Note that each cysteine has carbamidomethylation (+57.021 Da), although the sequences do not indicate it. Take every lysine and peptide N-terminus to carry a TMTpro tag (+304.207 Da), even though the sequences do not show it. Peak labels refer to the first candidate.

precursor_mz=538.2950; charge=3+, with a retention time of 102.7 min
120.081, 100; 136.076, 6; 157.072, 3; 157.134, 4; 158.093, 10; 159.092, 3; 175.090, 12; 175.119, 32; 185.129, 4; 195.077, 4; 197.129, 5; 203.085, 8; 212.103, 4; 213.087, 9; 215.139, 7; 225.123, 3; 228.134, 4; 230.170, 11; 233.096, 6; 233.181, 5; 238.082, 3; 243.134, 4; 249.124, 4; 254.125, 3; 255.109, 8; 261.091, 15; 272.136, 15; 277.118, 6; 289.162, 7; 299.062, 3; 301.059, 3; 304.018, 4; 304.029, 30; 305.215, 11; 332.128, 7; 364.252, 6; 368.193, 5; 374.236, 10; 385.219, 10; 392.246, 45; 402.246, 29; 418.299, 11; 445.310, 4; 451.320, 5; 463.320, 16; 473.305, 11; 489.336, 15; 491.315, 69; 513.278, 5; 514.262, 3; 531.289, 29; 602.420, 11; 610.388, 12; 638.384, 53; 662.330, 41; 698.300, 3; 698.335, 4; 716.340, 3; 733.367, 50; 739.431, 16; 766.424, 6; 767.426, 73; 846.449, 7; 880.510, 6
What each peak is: imm F (120.081) | internal IA-28 (157.134) | y1-17 (158.093) | internal AM-28 (175.090) | y1 (175.119) | internal IA (185.129) | internal AM (203.085) | internal EI-28 (215.139) | internal EI-18 (225.123) | internal LN (228.134) | internal ME-28 (233.096) | internal EI (243.134) | internal FE-28 (249.124) | internal ME (261.091) | y2-17 (272.136) | internal FE (277.118) | y2 (289.162) | intact tag (305.215) | internal AME (332.128) | a1 (364.252) | y3-17 (385.219) | b1 (392.246) | y3 (402.246) | a2 (463.320) | b2-18 (473.305) | b2 (491.315) | y4-18 (513.278) | y4-17 (514.262) | y4 (531.289) | a3 (610.388) | b3 (638.384) | y5 (662.330) | y6-17 (716.340) | y6 (733.367) | a4 (739.431) | b4 (767.426) | y7 (846.449) | b5 (880.510)
Proposed peptides: {"SVFEIAMELNR": 0.99}
Explained intensity: 81%
Backbone bonds with an ion: 10 of 10
Protein: Dihydrolipoamide acetyltransferase component of pyruvate dehydrogenase complex (Dbt, F7EMY8)
Protein positions: 366-376
Taxon: Rattus norvegicus
Neutral mass: 1611.863 Da
Order taken from the database: none

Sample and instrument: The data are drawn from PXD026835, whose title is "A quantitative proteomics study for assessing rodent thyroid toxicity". The sample material stems from Rattus norvegicus. Experimental condition: strain: Wistar (RjHan:WI), male; material: liver; fraction: 2. Proteolytic enzyme: trypsin. Recorded with HCD fragmentation (instrument: Q Exactive HF).